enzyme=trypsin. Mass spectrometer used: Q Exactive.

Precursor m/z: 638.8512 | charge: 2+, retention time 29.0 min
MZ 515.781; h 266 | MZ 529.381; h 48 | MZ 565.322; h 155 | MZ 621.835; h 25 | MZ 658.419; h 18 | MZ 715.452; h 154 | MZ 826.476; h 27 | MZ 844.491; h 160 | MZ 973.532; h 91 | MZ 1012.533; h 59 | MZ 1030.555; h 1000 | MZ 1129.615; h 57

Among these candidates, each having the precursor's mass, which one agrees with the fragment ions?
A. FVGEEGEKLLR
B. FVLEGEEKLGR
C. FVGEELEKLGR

Answer: A
In terms of matched b and y ions, the counts are 9 for A, 4 for B and 7 for C.

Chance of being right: 99%
Fragment ions: y9 at 1030.555, y9²⁺ at 515.781, y7 at 844.491, y10²⁺ at 565.322, y6 at 715.452, y8 at 973.532, y9-H2O at 1012.533, y10 at 1129.615, y4 at 529.381, y7-H2O at 826.476, y5 at 658.419